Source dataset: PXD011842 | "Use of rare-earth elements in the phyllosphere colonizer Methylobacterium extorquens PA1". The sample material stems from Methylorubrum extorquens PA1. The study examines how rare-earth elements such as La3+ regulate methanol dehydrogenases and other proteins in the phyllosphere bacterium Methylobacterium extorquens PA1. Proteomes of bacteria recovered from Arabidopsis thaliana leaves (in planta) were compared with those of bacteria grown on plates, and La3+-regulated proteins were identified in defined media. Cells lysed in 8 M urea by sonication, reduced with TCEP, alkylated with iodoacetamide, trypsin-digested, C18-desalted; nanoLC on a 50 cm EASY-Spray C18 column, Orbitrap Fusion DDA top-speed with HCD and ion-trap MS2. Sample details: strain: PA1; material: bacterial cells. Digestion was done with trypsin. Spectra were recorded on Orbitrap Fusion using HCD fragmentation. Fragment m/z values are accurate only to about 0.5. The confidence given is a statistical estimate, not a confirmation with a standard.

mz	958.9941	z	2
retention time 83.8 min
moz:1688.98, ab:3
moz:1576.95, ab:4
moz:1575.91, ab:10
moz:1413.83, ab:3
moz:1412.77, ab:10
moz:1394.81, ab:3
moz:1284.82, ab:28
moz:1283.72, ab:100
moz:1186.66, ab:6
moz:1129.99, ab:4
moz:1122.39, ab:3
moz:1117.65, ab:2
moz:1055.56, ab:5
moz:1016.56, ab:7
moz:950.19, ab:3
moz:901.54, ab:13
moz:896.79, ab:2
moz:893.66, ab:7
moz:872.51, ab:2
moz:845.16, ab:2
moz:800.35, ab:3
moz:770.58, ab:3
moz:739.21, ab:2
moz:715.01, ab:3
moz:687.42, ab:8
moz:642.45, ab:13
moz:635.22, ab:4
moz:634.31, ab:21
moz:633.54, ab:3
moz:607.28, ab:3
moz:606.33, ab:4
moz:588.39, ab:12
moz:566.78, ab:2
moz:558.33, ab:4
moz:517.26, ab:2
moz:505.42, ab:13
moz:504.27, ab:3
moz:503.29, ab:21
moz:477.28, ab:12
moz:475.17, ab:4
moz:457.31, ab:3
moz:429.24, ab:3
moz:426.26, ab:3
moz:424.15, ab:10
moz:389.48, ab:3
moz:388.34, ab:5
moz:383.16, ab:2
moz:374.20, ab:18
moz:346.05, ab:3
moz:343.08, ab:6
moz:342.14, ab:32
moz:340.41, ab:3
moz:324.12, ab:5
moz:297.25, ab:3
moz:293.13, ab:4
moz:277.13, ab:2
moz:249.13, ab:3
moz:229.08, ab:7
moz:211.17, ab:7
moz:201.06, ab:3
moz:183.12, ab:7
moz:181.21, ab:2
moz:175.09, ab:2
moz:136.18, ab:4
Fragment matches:
m/z 136.18: Imm-Y
m/z 175.09: y1
m/z 201.06: a2
m/z 211.17: b2-H2O
m/z 229.08: b2
m/z 324.12: b3-H2O
m/z 342.14: b3
m/z 388.34: y3
m/z 477.28: a4
m/z 505.42: b4
m/z 517.26: y4
m/z 588.39: y5
m/z 606.33: a5
m/z 634.31: b5
m/z 635.22: b5+i
m/z 642.45: y12^2
m/z 687.42: y6
m/z 800.35: y7
m/z 845.16: y15^2
m/z 893.66: y16^2
m/z 901.54: y8
m/z 950.19: prec-H2O^2
m/z 1117.65: b10
m/z 1186.66: y11
m/z 1283.72: y12
m/z 1284.82: y12+i
m/z 1394.81: y13-H2O
m/z 1412.77: y13
m/z 1413.83: y13+i
m/z 1575.91: y14
m/z 1576.95: y14+i
m/z 1688.98: y15
Best match: MPIYEPGLDTLVAENVR
Certainty: 0.99
Molecular formula: C85H137N21O27S
Intensity explained: 71%
Backbone bonds with an ion: 13 of 16
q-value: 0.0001
From protein: UDP-glucose 6-dehydrogenase (BK022_05820, A0A1S1P9W5)
Position in protein: 44-60
Taxon: Methylorubrum extorquens
Residues the ladder does not order: G7-D9, N15-V16